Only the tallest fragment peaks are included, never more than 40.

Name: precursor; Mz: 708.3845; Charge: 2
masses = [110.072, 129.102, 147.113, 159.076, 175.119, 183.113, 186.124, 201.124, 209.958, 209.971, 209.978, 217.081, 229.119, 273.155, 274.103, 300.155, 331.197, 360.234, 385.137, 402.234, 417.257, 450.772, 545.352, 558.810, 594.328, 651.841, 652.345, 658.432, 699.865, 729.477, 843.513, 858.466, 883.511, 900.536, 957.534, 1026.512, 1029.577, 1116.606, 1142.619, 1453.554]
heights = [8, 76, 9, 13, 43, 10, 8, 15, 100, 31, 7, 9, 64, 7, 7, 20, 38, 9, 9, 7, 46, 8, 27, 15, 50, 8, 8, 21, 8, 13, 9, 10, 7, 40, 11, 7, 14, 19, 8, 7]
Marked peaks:
159.076: int. AS
175.119: y1
186.124: int. KG
201.124: a2
217.081: int. SE
229.119: b2
274.103: int. DAS
300.155: b3
360.234: y3
417.257: y4
450.772: y9^2+
545.352: y5
558.810: y11^2+
594.328: y12^2+
651.841: y13^2+
652.345: y13^2+ M+1
658.432: y6
699.865: p-NH3^2+
729.477: y7
843.513: y8
883.511: y9-NH3
900.536: y9
1029.577: y10
1116.606: y11
Match: LDASEGNALKGGKR
Certainty: near certain
Mods: none
Calculated mass: 1414.7528 Da
Precursor error: +1.1 ppm
Matched intensity: 58%
Bond coverage: 12 of 13
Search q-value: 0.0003
Neutral mass: 1414.754 Da
Residues whose order the peaks leave open: G12-K13

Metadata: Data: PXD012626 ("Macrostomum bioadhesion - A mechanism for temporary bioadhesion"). Species of origin: Macrostomum lignano. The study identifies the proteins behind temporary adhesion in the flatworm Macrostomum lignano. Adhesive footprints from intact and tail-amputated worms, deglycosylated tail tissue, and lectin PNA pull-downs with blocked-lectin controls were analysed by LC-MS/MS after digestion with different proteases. Experimental condition: strain: DV1. The proteins underwent trypsin digestion. Instrument used: Q Exactive. Fragmentation used: HCD.